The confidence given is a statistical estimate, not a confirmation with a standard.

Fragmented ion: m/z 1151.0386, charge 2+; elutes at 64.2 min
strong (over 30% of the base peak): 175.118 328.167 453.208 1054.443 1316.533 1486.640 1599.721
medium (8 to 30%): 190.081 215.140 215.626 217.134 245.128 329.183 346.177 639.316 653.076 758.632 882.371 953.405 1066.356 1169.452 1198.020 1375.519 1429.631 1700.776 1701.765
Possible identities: {"IGGEPFTLGLFDTAGQEDYDR": "99%"}
PTMs: none | Calculated mass: 2300.0597 Da | Error: +1.3 ppm | Intensity explained: 77% | Bond coverage: 10 of 20 | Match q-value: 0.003 | Measured neutral mass: 2300.063 Da | Peptide ends: one end was not made by the enzyme
Labelled peaks: y13 1486.64, y9 1054.44, y11 1316.53, y1 175.12, y3 453.21, y14 1599.72, internal-PFT-H2O 328.17, internal-PFT 346.18, y10 1169.45, internal-PF-CO 217.13, y15 isotope 1701.77, y12 1429.63, y15 1700.78, y8 953.41, internal-TL 215.14, internal-PF 245.13

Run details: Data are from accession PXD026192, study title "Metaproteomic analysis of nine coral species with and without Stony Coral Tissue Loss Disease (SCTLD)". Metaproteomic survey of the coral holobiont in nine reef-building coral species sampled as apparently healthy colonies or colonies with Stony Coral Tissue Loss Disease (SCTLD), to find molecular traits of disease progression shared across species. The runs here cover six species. Enzyme: trypsin. Mass spectrometer used: Orbitrap Fusion Lumos.